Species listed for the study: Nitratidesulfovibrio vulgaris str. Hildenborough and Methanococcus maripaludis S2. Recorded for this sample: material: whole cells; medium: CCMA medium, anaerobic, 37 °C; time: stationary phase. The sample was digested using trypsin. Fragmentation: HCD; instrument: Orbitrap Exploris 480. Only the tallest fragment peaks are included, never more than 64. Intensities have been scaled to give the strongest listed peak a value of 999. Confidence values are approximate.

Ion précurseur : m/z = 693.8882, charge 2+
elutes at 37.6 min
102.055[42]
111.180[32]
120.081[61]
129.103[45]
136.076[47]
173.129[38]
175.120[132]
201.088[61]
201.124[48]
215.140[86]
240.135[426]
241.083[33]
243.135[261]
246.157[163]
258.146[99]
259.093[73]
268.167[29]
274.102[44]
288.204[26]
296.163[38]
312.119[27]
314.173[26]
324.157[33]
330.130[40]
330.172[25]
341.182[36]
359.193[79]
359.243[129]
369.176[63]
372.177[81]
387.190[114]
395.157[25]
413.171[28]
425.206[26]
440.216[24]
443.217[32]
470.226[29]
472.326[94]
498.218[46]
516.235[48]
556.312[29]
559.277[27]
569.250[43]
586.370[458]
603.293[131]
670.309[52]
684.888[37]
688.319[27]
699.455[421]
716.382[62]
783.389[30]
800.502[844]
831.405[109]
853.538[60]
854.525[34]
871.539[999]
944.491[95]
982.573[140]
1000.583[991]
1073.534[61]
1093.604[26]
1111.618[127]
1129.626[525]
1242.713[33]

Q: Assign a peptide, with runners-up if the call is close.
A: GSLEEATINLLAR [almost certain]

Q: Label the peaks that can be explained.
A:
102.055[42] E immonium
111.180[32] unassigned
120.081[61] unassigned
129.103[45] unassigned
136.076[47] unassigned
173.129[38] internal SL-28
175.120[132] y1
201.088[61] internal EA
201.124[48] internal SL
215.140[86] internal TI
240.135[426] b3-18
241.083[33] internal EE-18
243.135[261] internal LE
246.157[163] y2
258.146[99] b3
259.093[73] internal EE
268.167[29] unassigned
274.102[44] unassigned
288.204[26] unassigned
296.163[38] unassigned
312.119[27] internal EEA-18
314.173[26] unassigned
324.157[33] unassigned
330.130[40] internal EEA
330.172[25] unassigned
341.182[36] unassigned
359.193[79] a4
359.243[129] y3
369.176[63] b4-18
372.177[81] internal LEE
387.190[114] b4
395.157[25] unassigned
413.171[28] unassigned
425.206[26] unassigned
440.216[24] unassigned
443.217[32] internal LEEA
470.226[29] unassigned
472.326[94] y4
498.218[46] b5-18
516.235[48] b5
556.312[29] y10-18^2
559.277[27] unassigned
569.250[43] unassigned
586.370[458] y5
603.293[131] unassigned
670.309[52] b7-18
684.888[37] precursor-18^2
688.319[27] b7
699.455[421] y6
716.382[62] unassigned
783.389[30] b8-18
800.502[844] y7
831.405[109] unassigned
853.538[60] unassigned
854.525[34] unassigned
871.539[999] y8
944.491[95] unassigned
982.573[140] y9-18
1000.583[991] y9
1073.534[61] unassigned
1093.604[26] unassigned
1111.618[127] y10-18
1129.626[525] y10
1242.713[33] y11